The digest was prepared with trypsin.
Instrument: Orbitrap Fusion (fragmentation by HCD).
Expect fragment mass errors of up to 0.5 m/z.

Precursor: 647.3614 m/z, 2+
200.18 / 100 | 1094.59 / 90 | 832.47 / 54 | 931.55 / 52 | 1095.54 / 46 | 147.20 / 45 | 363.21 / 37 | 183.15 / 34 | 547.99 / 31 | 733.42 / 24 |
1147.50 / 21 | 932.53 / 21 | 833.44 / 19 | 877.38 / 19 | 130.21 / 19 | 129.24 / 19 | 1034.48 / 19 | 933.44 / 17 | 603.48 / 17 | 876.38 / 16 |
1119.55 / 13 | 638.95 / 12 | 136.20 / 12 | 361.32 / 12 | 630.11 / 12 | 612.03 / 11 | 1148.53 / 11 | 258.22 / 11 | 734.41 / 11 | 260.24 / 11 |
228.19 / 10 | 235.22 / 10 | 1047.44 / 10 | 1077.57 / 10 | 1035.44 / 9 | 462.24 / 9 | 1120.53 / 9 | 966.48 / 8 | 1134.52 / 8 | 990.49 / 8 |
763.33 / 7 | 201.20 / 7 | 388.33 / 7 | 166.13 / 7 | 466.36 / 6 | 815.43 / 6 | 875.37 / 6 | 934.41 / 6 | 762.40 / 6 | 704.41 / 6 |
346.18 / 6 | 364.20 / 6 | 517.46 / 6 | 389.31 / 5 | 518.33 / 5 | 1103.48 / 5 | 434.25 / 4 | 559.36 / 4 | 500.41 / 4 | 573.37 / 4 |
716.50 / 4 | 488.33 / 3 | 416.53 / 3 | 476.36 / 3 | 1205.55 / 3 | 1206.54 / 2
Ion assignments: 147.20 = y1 | 260.24 = y2 | 361.32 = y3 | 476.36 = y4 | 733.42 = y6 | 832.47 = y7 | 931.55 = y8 | 466.36 = y8(2+) | 1094.59 = y9 | 547.99 = y9(2+) | 612.03 = y10(2+) | 200.18 = b2 | 363.21 = b3 | 462.24 = b4 | 1034.48 = b9 | 1147.50 = b10 | 716.50 = y6-NH3 | 815.43 = y7-NH3 | 1077.57 = y9-NH3 | 1205.55 = y10-NH3 | 183.15 = b2-NH3 | 346.18 = b3-NH3 | 434.25 = a4 | 136.20 = imm Y | 364.20 = b3 iso1 | 734.41 = y6 iso1 | 833.44 = y7 iso1 | 932.53 = y8 iso1 | 1035.44 = b9 iso1 | 1095.54 = y9 iso1 | 1148.53 = b10 iso1 | 1206.54 = y10-NH3 iso1
Top hit: AQYVVTRDTIK, 99%
Mods: none
Elemental formula: C57H96N16O18
Error: -0.5 ppm
Backbone bonds with an ion: 9 of 10
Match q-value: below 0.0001